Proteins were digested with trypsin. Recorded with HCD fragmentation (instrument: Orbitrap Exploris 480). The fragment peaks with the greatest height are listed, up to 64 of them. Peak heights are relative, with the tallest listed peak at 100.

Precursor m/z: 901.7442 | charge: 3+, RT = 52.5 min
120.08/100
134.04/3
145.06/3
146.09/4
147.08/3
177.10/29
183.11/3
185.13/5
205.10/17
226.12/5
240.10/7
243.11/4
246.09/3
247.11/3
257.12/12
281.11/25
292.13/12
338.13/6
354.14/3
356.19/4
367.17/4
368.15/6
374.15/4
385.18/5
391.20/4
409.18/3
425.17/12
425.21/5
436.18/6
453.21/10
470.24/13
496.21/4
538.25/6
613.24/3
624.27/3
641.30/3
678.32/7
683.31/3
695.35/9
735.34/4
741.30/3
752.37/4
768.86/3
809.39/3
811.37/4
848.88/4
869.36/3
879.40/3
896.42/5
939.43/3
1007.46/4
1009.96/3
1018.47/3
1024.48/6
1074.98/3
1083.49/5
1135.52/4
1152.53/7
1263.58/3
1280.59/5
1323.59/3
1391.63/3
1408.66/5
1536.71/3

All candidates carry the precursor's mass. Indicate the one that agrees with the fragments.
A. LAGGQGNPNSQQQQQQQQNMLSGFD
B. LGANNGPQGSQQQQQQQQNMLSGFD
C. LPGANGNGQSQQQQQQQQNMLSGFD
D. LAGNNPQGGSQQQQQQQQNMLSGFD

D, peptide LAGNNPQGGSQQQQQQQQNMLSGFD.

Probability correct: 0.99
Ion assignments:
120.08 → imm F
177.10 → int(GF-CO)
281.11 → y2
205.10 → int(GF)
470.24 → b5
257.12 → int(QQ)
292.13 → int(SGF)
425.17 → y4
453.21 → b5-NH3
695.35 → b7
678.32 → b7-NH3
1152.53 → b12
1024.48 → b11
338.13 → y3
538.25 → y5
385.18 → int(QQQ)
1280.59 → b13
185.13 → b2
226.12 → int(PQ)
1408.66 → b14
896.42 → b10
752.37 → b8
374.15 → int(QNM)
356.19 → b4
1007.46 → b11-NH3
243.11 → int(QN)
1135.52 → b12-NH3
735.34 → b8-NH3
145.06 → int(GS)
1536.71 → b15
1263.58 → b13-NH3
809.39 → b9
1391.63 → b14-NH3
134.04 → y1
246.09 → int(NM)